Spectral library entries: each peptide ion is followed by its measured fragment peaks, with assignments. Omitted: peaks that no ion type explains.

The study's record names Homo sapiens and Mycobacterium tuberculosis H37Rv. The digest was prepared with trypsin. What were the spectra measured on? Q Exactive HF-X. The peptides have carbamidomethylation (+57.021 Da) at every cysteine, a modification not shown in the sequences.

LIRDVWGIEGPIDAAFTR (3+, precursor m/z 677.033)
102.055:12 "immonium E"
120.081:11 "immonium F"
127.087:13 "int GP-CO"
143.118:13 "int GI-CO"
155.081:18 "int GP"
159.091:17 "immonium W"
171.113:7 "int GI"
175.119:13 "y1"
183.149:30 "int PI-CO"
211.144:7 "int PI"
326.170:9 "int PID"
383.192:6 "int GPID"
420.739:13 "b7^2+"
423.234:13 "y3"
445.739:18 "y8^2+"
494.271:20 "y4"
498.303:7 "b4"
565.308:62 "y5"
597.370:10 "b5"
680.335:92 "y6"
783.450:14 "b6"
793.419:25 "y7"
812.478:8 "a7"
840.471:100 "b7"
890.471:51 "y8"
925.560:30 "a8"
947.492:60 "y9"
953.556:32 "b8"
1054.603:15 "a9"
1058.526:11 "y10-H2O"
1076.535:32 "y10"
1082.598:31 "b9"
1111.625:8 "a10"
1139.619:31 "b10"
Match probability: 99%

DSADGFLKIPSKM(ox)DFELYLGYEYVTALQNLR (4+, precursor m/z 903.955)
102.055:5 "immonium E"
120.081:8 "immonium F"
136.075:100 "immonium Y"
175.119:9 "y1"
193.097:7 "int GY-CO"
201.123:4 "int VT"
221.092:6 "int GY"
265.118:3 "int YE-CO"
293.112:8 "int YE"
350.134:4 "int GYE"
402.244:9 "y3"
530.303:23 "y4"
575.207:4 "b6-H2O"
593.218:7 "b6"
643.387:31 "y5"
688.292:4 "b7-H2O"
706.304:9 "b7"
714.424:29 "y6"
815.472:68 "y7"
834.399:5 "b8"
914.540:24 "y8"
929.470:4 "b9-H2O"
947.481:32 "b9"
955.964:6 "b17^2+"
956.463:8 "b17^2+ 13C"
1037.495:7 "b18^2+"
1077.608:17 "y9"
1122.543:7 "b20^2+"
1206.645:7 "y10"
1268.598:7 "b22^2+"
Match probability: 99%

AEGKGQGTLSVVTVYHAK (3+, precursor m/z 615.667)
102.055:15 "immonium E"
110.071:44 "immonium H"
129.102:52 "y1-H2O"
130.086:16 "y1-NH3"
136.076:10 "immonium Y"
147.112:23 "y1"
159.113:17 "int SV-CO"
173.092:30 "a2"
186.124:10 "int GK"
187.107:12 "int SV"
201.087:31 "b2"
201.123:16 "y2-NH3"
209.103:14 "int HA"
218.150:8 "y2"
301.129:13 "int YH"
355.208:43 "y3"
356.174:10 "b8-H2O^2+"
456.231:27 "b10-H2O^2+"
465.238:10 "b10^2+"
501.244:11 "y4-NH3"
518.272:48 "y4"
617.339:30 "y5"
711.344:18 "b8-H2O"
718.387:100 "y6"
729.345:22 "b8"
817.456:85 "y7"
842.439:10 "b9"
911.456:31 "b10-H2O"
916.525:20 "y8"
929.467:20 "b10"
1003.556:31 "y9"
1028.534:11 "b11"
Match probability: 99%